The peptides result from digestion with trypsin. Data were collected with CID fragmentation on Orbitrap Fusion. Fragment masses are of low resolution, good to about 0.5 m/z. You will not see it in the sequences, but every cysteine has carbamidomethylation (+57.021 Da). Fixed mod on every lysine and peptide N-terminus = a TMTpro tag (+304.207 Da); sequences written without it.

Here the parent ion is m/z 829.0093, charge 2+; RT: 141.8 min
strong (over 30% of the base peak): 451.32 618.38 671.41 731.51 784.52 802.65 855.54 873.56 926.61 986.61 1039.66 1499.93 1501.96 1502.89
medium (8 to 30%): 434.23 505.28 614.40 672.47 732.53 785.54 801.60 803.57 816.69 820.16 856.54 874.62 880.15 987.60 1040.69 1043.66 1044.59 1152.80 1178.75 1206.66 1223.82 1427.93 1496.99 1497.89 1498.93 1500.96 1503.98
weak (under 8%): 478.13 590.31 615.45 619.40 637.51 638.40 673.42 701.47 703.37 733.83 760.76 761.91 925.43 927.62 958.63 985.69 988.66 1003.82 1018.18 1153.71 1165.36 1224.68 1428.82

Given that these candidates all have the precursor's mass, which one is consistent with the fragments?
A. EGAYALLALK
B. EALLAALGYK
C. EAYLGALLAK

B (EALLAALGYK). In terms of matched b and y ions, the counts are 4 for A, 18 for B and 6 for C.

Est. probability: 99%
Marked peaks: 434.23 = b1; 451.32 = y1; 505.28 = b2; 590.31 = a3; 614.40 = y2; 615.45 = y2 M+1; 618.38 = b3; 619.40 = b3 M+1; 671.41 = y3; 672.47 = y3 M+1; 703.37 = a4; 731.51 = b4; 732.53 = b4 M+1; 784.52 = y4; 785.54 = y4 M+1; 802.65 = b5; 803.57 = b5 M+1; 820.16 = precursor-H2O++; 855.54 = y5; 856.54 = y5 M+1; 873.56 = b6; 874.62 = b6 M+1; 926.61 = y6; 927.62 = y6 M+1; 958.63 = a7; 986.61 = b7; 987.60 = b7 M+1; 1039.66 = y7; 1040.69 = y7 M+1; 1043.66 = b8; 1044.59 = b8 M+1; 1152.80 = y8; 1153.71 = y8 M+1; 1178.75 = a9; 1206.66 = b9; 1223.82 = y9; 1224.68 = y9 M+1